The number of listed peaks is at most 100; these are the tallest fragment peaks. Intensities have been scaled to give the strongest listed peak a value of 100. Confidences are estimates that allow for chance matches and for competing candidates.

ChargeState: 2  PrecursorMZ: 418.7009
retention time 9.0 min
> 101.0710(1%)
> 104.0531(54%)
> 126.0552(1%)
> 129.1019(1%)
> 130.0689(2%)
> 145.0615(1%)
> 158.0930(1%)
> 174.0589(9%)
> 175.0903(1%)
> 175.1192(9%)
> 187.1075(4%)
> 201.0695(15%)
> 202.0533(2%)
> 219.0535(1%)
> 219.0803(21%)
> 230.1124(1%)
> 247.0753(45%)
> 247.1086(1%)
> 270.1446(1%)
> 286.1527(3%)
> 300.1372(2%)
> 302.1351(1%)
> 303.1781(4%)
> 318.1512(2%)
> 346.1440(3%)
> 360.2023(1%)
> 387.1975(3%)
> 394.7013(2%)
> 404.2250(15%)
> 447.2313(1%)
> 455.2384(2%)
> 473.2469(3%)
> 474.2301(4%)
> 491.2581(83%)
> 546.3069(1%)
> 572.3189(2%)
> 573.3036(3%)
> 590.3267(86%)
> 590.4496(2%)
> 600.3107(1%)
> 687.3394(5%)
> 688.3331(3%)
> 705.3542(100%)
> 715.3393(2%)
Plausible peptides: {"MDVSTQR": 0.99}
Explained intensity: 90% | Bonds covered: 6 of 6 | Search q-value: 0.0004 | Taxon: Methanococcus maripaludis | Observed mass: 835.387 Da | Order not fixed by the main ion series: none
Interpreted peaks:
m/z 175.1192: y1
m/z 303.1781: y2
m/z 404.2250: y3
m/z 491.2581: y4
m/z 590.3267: y5
m/z 705.3542: y6
m/z 247.0753: b2
m/z 346.1440: b3
m/z 158.0930: y1-NH3
m/z 286.1527: y2-NH3
m/z 387.1975: y3-NH3
m/z 473.2469: y4-H2O
m/z 474.2301: y4-NH3
m/z 572.3189: y5-H2O
m/z 573.3036: y5-NH3
m/z 687.3394: y6-H2O
m/z 688.3331: y6-NH3
m/z 219.0803: a2
m/z 318.1512: a3
m/z 187.1075: int. VS
m/z 230.1124: int. TQ
m/z 302.1351: int. DVS
m/z 101.0710: imm(Q)
m/z 104.0531: imm(M)

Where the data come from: The study's record names Nitratidesulfovibrio vulgaris str. Hildenborough and Methanococcus maripaludis S2. The sample: treatment: monoculture; material: whole cells; medium: CCMA medium, anaerobic, 37 °C; time: stationary phase. Protease: trypsin. The mass spectrometer used was Orbitrap Exploris 480, with HCD as the fragmentation method.